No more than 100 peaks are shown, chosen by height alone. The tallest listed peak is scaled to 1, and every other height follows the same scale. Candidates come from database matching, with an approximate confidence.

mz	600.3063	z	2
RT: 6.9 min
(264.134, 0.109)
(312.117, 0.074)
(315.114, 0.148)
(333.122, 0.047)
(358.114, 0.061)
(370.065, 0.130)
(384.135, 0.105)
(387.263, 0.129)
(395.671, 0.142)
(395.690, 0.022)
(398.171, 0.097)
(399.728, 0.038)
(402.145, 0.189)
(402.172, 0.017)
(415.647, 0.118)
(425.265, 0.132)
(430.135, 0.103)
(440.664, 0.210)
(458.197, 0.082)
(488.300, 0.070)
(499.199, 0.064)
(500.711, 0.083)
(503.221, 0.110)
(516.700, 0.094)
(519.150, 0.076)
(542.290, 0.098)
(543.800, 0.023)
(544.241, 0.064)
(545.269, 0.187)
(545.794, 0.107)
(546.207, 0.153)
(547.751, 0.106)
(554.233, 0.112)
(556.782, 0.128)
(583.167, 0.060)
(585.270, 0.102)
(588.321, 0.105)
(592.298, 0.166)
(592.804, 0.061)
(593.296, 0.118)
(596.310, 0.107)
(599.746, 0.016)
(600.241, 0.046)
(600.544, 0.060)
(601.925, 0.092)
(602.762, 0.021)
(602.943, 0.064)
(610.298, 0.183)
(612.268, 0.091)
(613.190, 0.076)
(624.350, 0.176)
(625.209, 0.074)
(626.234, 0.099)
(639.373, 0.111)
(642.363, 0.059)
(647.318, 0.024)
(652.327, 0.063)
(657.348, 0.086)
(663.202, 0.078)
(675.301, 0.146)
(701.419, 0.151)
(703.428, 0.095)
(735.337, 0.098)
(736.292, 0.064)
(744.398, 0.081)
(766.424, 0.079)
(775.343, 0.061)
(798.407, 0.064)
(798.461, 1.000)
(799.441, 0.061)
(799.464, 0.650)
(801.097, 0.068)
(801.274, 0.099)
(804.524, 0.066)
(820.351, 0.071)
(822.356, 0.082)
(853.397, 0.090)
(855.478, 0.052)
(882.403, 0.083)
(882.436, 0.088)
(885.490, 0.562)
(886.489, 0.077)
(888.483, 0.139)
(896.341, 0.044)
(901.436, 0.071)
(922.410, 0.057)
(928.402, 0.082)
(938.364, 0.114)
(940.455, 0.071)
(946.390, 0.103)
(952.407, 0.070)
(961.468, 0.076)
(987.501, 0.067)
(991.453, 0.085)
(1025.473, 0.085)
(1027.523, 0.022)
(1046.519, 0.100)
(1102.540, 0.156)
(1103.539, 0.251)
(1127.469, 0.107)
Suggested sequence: PGC[+57.0215]SPIYIHR 0.99
Modifications: carbamidomethylation on C3
Monoisotopic mass: 1198.5917 Da
Matched intensity: 34%
Source protein: Beta/gamma crystallin domain-containing protein 3 (Crybg3, Q80W49)
Protein's organism: Mus musculus
Measured neutral mass: 1198.598 Da
Specificity: one end was not made by the enzyme
Residues whose order the peaks leave open: G2-C3, I8-H9
Peak assignments: 315.114 b3, 384.135 b4-H2O, 399.728 y6++, 402.145 b4, 425.265 y3, 499.199 b5, 588.321 y4, 612.268 b6, 624.350 internal-PIYIH, 701.419 y5, 775.343 b7, 798.461 y6, 799.464 y6 isotope, 885.490 y7, 886.489 y7 isotope, 1025.473 b9, 1027.523 y8-H2O, 1102.540 y9

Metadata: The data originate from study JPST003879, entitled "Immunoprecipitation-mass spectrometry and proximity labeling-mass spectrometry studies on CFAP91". Source species: Mus musculus. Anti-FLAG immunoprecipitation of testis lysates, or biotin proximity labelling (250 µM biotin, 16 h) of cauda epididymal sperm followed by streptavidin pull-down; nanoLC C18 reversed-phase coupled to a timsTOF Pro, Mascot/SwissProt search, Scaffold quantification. Experimental condition: method: nanoLC-MS/MS, timsTOF Pro. Enzyme used for proteolysis: trypsin.